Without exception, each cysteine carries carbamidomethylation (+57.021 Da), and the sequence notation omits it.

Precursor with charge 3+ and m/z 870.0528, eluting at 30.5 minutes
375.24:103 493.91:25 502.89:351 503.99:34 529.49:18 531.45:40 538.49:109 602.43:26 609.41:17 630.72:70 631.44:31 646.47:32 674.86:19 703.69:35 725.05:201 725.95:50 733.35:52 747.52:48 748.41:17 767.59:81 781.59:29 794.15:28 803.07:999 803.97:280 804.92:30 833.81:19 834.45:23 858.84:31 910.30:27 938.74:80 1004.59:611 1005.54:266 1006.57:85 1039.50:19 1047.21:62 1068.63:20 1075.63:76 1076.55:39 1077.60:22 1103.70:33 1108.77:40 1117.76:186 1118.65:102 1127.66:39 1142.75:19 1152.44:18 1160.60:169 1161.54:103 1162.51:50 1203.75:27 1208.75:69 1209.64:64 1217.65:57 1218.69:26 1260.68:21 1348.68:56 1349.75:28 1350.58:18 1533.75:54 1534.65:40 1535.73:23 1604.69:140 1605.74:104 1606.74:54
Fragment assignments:
mz,ion
375.24,y3
502.89,y9 2+
531.45,y5
538.49,y10 2+
602.43,y11 2+
646.47,y6
725.05,y14 2+
733.35,b6
747.52,y7
748.41,y7 iso1
767.59,b14 2+
781.59,y15 2+
803.07,b15 2+
910.30,y17 2+
938.74,y18 2+
1004.59,y9
1005.54,y9 iso1
1047.21,y20 2+
1075.63,y10
1076.55,y10 iso1
1117.76,b21 2+
1160.60,b10
1161.54,b10 iso1
1203.75,y11
1208.75,b23-H2O 2+
1217.65,b11
1218.69,b11 iso1
1260.68,y12
1348.68,b12
1349.75,b12 iso1
1533.75,b14
1534.65,b14 iso1
1604.69,b15
1605.74,b15 iso1
Possible peptides: {"ILECGCGPCIGMGQAPCTDGVSLR": "firm, 99%"}
Mods: only the fixed ones; Molecular formula: C104H174N32O36S5; Monoisotopic mass: 2607.1372 Da; Error: -0.2 ppm; Intensity explained: 77%; Bond coverage: 14 of 23

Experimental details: Species: Eubacterium limosum. Protease for the digest: trypsin. Tandem mass spectra were obtained on Orbitrap Fusion. Fragment m/z values are accurate only to about 0.5.